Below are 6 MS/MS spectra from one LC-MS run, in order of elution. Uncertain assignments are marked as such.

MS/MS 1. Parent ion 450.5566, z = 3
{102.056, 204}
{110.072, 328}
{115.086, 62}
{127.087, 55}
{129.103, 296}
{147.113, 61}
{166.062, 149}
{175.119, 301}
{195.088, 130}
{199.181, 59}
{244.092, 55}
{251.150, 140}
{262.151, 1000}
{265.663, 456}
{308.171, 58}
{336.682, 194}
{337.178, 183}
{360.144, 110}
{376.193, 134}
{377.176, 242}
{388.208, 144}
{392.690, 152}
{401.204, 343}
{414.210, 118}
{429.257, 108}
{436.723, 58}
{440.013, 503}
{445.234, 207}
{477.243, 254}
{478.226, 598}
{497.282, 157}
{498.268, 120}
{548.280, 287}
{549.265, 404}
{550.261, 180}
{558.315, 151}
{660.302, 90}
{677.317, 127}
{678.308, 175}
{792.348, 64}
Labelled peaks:
175.119: y1
262.151: y2
377.176: y3
478.226: y4
549.265: y5
678.308: y6
792.348: y7
550.261: y10^2+
251.150: b2
388.208: b3
445.234: b4
558.315: b5
336.682: b6^2+
401.204: b7^2+
436.723: b8^2+
660.302: y6-18
392.690: b7-17^2+
195.088: HG internal
244.092: NE internal
308.171: HGI internal
102.056: imm(E)
110.072: imm(H)
Peptide matches:
#1 IHHGINEATN[Deamidated]SR | high
Modifications: deamidation on N10
Mass error: -0.3 ppm
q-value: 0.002
Observed mass: 1348.648 Da

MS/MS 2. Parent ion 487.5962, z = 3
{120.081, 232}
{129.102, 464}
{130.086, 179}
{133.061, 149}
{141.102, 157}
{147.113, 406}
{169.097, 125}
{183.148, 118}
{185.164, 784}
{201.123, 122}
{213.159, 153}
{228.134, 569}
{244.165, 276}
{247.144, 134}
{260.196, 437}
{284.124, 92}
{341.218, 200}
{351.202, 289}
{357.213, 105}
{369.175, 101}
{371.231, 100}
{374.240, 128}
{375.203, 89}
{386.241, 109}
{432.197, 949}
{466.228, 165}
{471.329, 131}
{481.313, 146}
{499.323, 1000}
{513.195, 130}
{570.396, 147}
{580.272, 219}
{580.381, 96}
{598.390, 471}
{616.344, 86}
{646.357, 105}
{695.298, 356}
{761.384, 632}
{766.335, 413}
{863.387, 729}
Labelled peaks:
147.113: y1
351.202: y3
466.228: y4
580.272: y5
695.298: y6
766.335: y7
863.387: y8
432.197: y8^2+
386.241: b4
499.323: b5
598.390: b6
129.102: y1-18
130.086: y1-17
481.313: b5-18
580.381: b6-18
471.329: a5
570.396: a6
141.102: PA-28 internal
169.097: PA internal
185.164: IV-28 internal
201.123: SI internal
213.159: IV internal
284.124: PAD internal
371.231: SIGI internal
513.195: PADNN[Deamidated] internal
120.081: imm(F)
Peptide matches:
#1 KSIGIVPADNN[Deamidated]GFK | high
Modifications: deamidation on N11
Mass error: -0.2 ppm
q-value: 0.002
Observed mass: 1459.767 Da

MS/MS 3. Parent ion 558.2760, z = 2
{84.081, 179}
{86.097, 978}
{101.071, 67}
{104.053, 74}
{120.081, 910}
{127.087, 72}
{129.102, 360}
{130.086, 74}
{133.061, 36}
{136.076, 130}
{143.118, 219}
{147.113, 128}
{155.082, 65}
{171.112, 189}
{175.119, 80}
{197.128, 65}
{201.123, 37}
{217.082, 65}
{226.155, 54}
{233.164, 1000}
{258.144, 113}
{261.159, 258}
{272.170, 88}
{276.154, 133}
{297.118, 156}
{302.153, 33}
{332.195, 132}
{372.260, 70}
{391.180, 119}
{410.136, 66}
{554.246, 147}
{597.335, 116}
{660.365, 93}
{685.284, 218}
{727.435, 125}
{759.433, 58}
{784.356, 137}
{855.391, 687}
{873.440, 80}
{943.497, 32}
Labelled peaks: nothing assigned
Peptide matches: none found
Observed mass: 1114.537 Da

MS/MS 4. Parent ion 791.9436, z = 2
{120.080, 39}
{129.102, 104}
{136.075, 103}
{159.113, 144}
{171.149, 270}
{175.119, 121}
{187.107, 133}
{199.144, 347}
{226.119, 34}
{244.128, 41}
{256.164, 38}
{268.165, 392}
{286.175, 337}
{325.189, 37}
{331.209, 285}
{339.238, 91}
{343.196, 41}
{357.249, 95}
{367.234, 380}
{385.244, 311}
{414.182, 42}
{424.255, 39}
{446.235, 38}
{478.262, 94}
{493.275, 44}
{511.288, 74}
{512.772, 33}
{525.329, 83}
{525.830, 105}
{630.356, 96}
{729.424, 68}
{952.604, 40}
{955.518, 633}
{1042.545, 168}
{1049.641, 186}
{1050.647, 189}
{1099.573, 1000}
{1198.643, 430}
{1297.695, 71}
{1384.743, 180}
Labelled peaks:
175.119: y1
331.209: y3
446.235: y4
630.356: y6
729.424: y7
955.518: y9
478.262: y9^2+
1042.545: y10
1099.573: y11
1198.643: y12
1384.743: y14
199.144: b2
286.175: b3
385.244: b4
512.772: y10-18^2+
268.165: b3-18
367.234: b4-18
171.149: a2
357.249: a4
159.113: VS-28 internal
187.107: VS internal
226.119: VGS-18 internal
244.128: VGS internal
256.164: VVG internal
343.196: SVVG internal
Peptide matches:
#1 VVSVVGSPEVALN[Deamidated]GVR | high
Modifications: deamidation on N13
Mass error: +0.0 ppm
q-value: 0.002
Observed mass: 1581.873 Da

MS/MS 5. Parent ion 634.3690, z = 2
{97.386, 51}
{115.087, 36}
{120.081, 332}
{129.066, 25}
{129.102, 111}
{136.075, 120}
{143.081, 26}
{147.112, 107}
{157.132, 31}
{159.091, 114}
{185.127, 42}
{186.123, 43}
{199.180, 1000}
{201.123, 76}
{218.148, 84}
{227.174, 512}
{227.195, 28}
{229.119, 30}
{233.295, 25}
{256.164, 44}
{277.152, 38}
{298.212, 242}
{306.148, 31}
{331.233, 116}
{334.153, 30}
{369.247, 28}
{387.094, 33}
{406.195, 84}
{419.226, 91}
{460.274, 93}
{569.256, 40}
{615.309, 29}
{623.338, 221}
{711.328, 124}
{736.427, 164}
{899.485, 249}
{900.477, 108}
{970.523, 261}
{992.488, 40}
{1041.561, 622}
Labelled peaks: nothing assigned
Peptide matches: no confident match
Observed mass: 1266.723 Da

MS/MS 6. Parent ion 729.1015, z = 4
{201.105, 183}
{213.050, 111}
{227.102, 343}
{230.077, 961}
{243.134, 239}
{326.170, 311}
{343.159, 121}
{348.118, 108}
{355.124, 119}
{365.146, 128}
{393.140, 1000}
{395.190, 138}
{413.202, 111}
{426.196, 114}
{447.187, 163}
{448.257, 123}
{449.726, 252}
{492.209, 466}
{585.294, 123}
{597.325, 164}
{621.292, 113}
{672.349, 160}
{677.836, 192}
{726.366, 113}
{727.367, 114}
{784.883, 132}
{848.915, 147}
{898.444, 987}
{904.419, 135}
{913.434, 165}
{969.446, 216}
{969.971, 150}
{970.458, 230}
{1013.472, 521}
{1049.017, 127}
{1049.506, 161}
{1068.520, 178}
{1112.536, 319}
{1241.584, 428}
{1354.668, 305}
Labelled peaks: nothing assigned
Peptide matches: no reliable match
Observed mass: 2912.377 Da

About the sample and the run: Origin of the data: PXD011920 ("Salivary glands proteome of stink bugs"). Sample conditions: material: salivary glands (mature females); extract: soluble protein, trypsin digest. The protease here was trypsin. Data acquired on Q Exactive Plus.